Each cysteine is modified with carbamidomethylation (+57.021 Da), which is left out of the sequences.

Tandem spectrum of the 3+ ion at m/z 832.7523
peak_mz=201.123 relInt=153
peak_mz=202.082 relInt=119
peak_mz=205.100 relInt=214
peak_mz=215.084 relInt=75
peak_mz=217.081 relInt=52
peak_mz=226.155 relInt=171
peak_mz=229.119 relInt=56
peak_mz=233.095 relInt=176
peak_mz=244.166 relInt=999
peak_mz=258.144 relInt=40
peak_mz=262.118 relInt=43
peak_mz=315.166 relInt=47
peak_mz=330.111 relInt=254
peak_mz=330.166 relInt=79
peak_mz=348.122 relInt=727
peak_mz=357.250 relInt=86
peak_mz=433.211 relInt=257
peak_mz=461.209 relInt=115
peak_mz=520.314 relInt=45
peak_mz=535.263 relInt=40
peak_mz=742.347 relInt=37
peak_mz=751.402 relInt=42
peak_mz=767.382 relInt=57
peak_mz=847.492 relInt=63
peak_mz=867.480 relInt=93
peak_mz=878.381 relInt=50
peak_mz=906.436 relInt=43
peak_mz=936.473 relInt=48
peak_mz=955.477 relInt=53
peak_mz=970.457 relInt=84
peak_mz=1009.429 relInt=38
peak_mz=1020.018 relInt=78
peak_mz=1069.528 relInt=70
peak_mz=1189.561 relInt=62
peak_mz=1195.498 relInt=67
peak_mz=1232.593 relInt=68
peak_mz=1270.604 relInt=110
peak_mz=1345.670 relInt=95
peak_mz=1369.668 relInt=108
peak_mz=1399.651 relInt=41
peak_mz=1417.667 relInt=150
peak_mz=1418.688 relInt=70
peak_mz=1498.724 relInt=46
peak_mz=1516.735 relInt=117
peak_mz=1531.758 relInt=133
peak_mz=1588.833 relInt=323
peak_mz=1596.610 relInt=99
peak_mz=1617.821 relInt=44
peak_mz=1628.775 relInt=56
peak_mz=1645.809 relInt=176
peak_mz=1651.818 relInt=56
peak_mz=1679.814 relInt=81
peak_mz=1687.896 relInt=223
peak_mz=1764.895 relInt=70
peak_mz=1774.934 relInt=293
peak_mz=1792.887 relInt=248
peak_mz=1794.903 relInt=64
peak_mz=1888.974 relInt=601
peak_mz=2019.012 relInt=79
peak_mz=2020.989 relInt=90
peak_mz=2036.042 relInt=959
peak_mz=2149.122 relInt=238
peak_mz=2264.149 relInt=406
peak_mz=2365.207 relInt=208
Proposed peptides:
- MTDIFNSVSSQRPADVEVYIPK - near certain
Mods: none
Formula: C110H174N28O36S
Theoretical neutral mass: 2495.2366 Da
Explained intensity: 72%
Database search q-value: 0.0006
Measured neutral mass: 2495.235 Da
Residues the ladder does not order: S10-D15, V16-V18, P21-K22
Assigned peaks:
244.166 → y2
357.250 → y3
520.314 → y4
847.492 → y7
751.402 → y13²⁺
1588.833 → y14
1687.896 → y15
1774.934 → y16
1888.974 → y17
2036.042 → y18
2149.122 → y19
2264.149 → y20
2365.207 → y21
233.095 → b2
348.122 → b3
461.209 → b4
226.155 → y2-H2O
936.473 → y17-NH3²⁺
2019.012 → y18-NH3
215.084 → b2-H2O
330.111 → b3-H2O
205.100 → a2
433.211 → a4
201.123 → int(DI-CO)
202.082 → int(NS)
217.081 → int(TD)
229.119 → int(DI)
262.118 → int(FN)
330.166 → int(TDI)

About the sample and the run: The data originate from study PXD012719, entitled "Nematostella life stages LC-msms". The sample was sourced from Nematostella vectensis. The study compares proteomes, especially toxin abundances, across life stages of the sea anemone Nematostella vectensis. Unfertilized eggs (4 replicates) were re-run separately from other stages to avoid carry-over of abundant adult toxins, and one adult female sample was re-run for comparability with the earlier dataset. Digest: trypsin. Data acquired on Q Exactive. The peak lists were processed by MaxQuant, which moves fragments of known charge to their 1+ m/z.